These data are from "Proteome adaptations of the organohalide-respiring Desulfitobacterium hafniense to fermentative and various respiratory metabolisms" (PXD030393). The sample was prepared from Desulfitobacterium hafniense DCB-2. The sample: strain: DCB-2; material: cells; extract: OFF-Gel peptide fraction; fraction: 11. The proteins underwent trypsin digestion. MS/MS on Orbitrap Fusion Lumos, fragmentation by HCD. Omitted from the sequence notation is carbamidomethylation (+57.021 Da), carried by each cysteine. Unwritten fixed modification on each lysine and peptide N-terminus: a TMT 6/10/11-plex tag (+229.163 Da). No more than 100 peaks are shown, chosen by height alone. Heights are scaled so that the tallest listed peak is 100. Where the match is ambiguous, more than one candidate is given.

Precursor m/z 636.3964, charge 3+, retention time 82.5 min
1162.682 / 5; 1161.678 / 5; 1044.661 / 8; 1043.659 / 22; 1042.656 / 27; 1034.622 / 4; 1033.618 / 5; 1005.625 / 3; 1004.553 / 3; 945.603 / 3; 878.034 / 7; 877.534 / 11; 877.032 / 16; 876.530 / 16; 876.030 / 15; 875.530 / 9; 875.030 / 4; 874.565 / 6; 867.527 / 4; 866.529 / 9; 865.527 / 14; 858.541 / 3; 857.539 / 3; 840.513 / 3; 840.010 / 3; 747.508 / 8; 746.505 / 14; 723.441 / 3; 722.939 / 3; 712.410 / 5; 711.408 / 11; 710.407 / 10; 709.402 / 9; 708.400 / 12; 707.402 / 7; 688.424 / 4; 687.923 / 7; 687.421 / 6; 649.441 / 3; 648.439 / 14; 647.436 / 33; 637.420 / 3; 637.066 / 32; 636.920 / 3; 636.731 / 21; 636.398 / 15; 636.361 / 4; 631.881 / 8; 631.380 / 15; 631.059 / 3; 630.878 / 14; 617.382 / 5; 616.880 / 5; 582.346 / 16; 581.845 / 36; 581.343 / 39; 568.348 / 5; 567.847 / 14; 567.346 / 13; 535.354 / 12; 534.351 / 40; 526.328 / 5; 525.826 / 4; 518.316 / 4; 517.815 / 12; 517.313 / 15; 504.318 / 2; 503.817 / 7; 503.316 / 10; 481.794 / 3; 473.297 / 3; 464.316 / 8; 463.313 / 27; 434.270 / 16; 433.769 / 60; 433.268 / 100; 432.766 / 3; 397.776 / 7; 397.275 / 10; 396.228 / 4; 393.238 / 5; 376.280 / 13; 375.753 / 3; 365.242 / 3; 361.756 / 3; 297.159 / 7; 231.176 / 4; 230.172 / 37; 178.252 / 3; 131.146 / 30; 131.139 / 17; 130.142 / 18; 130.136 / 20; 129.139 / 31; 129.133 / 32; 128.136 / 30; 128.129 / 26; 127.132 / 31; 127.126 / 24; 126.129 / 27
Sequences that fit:
#1 YKDPAQVLASK | firm, 99%
Mods: only the fixed ones
Formula: C79[13C]12H150N17[15N]3O23
Intensity explained: 81%
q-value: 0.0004
Neutral mass: 1906.167 Da
Peptide ends: one end was not made by the enzyme
Residues whose order the peaks leave open: none
Peak assignments: 433.268: b3²⁺; 433.769: b3²⁺+i; 534.351: y3; 581.343: b6²⁺; 230.172: intact tag; 581.845: b6²⁺+i; 647.436: y4; 637.066: precursor³⁺+2i; 129.133: reporter ion; 127.132: reporter ion; 129.139: reporter ion; 128.136: reporter ion; 131.146: reporter ion; 126.129: reporter ion; 1042.656: y8; 463.313: y2; 128.129: reporter ion; 127.126: reporter ion; 1043.659: y8+i; 636.731: precursor³⁺+i; 130.136: reporter ion; 130.142: reporter ion; 131.139: reporter ion; 434.270: b3²⁺+2i; 582.346: b6²⁺+2i; 517.313: b5²⁺; 631.380: b7²⁺+i; 636.398: precursor³⁺; 746.505: y5; 648.439: y4+i; 630.878: b7²⁺; 865.527: b3; 376.280: y1; 535.354: y3+i; 517.815: b5²⁺+i; 866.529: b3+i; 1044.661: y8+2i; 631.881: b7²⁺+2i; 747.508: y5+i; 464.316: y2+i; 297.159: PAQ internal; 687.923: b8²⁺+i; 874.565: y6; 687.421: b8²⁺; 393.238: b1; 1162.682: b6+i; 1161.678: b6; 1033.618: b5; 688.424: b8²⁺+2i; 231.176: intact tag+i; 1034.622: b5+i; 867.527: b3+2i; 518.316: b5²⁺+2i; 396.228: PAQV internal; 857.539: y6-NH3; 481.794: b4²⁺; 649.441: y4+2i; 723.441: b9²⁺+i; 473.297: KD internal; 945.603: y7; 375.753: b2²⁺; 858.541: y6-NH3+i; 365.242: a1; 722.939: b9²⁺; 1005.625: a5